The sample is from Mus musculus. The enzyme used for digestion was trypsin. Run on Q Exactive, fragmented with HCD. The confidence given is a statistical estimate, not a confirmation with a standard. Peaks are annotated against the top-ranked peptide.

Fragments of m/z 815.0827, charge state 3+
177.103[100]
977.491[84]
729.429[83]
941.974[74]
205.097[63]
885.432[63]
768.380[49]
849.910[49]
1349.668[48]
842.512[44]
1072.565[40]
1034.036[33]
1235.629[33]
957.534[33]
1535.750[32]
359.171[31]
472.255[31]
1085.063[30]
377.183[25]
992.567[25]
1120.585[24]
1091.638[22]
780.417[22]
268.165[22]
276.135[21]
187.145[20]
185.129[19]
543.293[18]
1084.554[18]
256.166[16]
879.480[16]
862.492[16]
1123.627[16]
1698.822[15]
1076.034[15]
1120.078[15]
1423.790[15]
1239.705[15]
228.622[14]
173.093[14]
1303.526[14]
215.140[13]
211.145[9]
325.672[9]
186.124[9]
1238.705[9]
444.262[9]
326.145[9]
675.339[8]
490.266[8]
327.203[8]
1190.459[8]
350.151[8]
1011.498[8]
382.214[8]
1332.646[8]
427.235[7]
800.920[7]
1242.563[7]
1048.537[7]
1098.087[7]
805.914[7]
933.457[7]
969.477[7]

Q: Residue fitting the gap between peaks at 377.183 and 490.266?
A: Here the gap is 113.083, a match for leucine or isoleucine (L/I) with its residue mass of 113.084.

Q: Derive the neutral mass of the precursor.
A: It is 2442.226 Da, since (m/z − 1.00728) × 3 gives that value.

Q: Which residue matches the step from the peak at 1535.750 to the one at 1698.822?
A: Peak-to-peak difference 163.072; matches tyrosine (Y), residue mass 163.063.

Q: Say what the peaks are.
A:
173.093  internal AT
177.103  a(2)
185.129  internal LA
187.145  internal TL-CO
205.097  b(2)
211.145  internal LP
215.140  internal TL
256.166  internal ALA
276.135  b(3)
350.151  internal YW
359.171  b(4)-H2O
377.183  b(4)
472.255  b(5)-H2O
490.266  b(5)
543.293  b(6)-H2O
675.339  y(11)++
729.429  y(6)
768.380  y(12)++
842.512  y(7)
849.910  y(13)++
885.432  y(14)++
933.457  y(15)-NH3++
941.974  y(15)++
957.534  y(8)
977.491  y(16)++
1034.036  y(17)++
1072.565  y(9)
1076.034  b(19)-NH3++
1084.554  b(19)++
1085.063  b(19)++ iso1
1120.078  y(19)++
1120.585  y(19)++ iso1
1235.629  y(10)
1332.646  y(11)-NH3
1349.668  y(11)
1535.750  y(12)
1698.822  y(13)

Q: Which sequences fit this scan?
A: GFATLALAYWNYDDLPSRLEK, 99%

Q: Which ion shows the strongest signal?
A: The identity of the m/z 177.103 peak is a(2): the first 2 residues (GF), charge 1+, minus CO.

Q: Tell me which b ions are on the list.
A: b2, b3, b4, b5 and b19.

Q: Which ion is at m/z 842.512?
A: The peak at m/z 842.512 is y(7): the last 7 residues (LPSRLEK), charge 1+.